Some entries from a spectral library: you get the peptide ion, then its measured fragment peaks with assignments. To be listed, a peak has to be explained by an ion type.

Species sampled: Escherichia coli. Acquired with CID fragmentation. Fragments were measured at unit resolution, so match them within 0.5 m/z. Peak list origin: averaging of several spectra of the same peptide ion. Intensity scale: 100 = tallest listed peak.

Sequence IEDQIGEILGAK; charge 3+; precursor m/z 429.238
275.3 (10) y3 / 315.7 (4) y6^2 / 328.6 (10) b6^2 / 341.1 (100) b3-NH3 / 344.2 (11) y7^2
388.2 (11) y4 / 389.3 (2) y4 iso1 / 449.8 (8) b8^2 / 486.2 (23) b4 / 487.4 (4) b4 iso1
501.4 (17) y5 / 502.4 (4) y5 iso1 / 506.5 (20) b9^2 / 599.3 (15) b5 / 600.3 (3) b5 iso1
630.4 (15) y6 / 631.5 (3) y6 iso1 / 656.4 (3) b6 / 687.4 (23) y7 / 688.4 (6) y7 iso1
785.4 (9) b7 / 786.4 (3) b7 iso1 / 898.4 (7) b8 / 899.5 (3) b8 iso1
Reliability: almost certain, 99%

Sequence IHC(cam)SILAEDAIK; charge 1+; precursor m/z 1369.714
611.3 (13) b5 / 724.5 (14) b6 / 795.3 (18) b7 / 924.5 (20) b8 / 1021.5 (4) b9-H2O
1039.6 (27) b9 / 1092.4 (10) b10-H2O / 1110.3 (83) b10 / 1111.4 (28) b10 iso1 / 1119.7 (12) y10
1120.5 (6) y10 iso1 / 1205.7 (13) b11-H2O / 1206.5 (4) b11-H2O iso1 / 1223.5 (100) b11 / 1224.5 (41) b11 iso1
1351.8 (21) precursor-H2O
Reliability: almost certain, 99%

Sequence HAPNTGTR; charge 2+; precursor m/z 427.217
181.1 (9) a2 / 192.1 (3) b2-NH3 / 209.2 (36) b2 / 358.8 (2) y7^2 / 418.2 (13) precursor-H2O^2
578.3 (2) b6 / 645.4 (100) y6 / 646.4 (24) y6 iso1 / 716.4 (10) y7 / 717.5 (2) y7 iso1
Reliability: almost certain, 99%

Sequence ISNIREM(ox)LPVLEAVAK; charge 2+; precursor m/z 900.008
706.5 (38) b12^2 / 742.1 (100) b13^2 / 826.6 (55) y8 / 827.7 (27) y8 iso1 / 860.3 (40) b7
891.1 (30) precursor-H2O^2 / 973.4 (63) b8 / 974.6 (25) b8 iso1 / 1169.5 (50) b10 / 1170.6 (26) b10 iso1
1411.7 (61) b12 / 1412.8 (42) b12 iso1 / 1482.8 (39) b13 / 1483.8 (25) b13 iso1
Reliability: almost certain, 99%

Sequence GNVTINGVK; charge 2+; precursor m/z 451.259
147.0 (5) y1 / 155.0 (3) b2-NH3 / 172.0 (23) b2 / 243.1 (5) a3 / 271.0 (22) b3
303.3 (9) y3 / 355.2 (17) b4-NH3 / 372.1 (13) b4 / 373.3 (2) b4 iso1 / 417.3 (14) y4
442.5 (100) precursor-H2O^2 / 485.3 (4) b5 / 530.3 (40) y5 / 531.4 (6) y5 iso1 / 599.4 (3) b6
631.4 (97) y6 / 632.5 (20) y6 iso1 / 730.5 (25) y7 / 738.5 (8) b8-NH3 / 755.4 (6) b8
756.6 (3) b8 iso1
Reliability: almost certain, 99%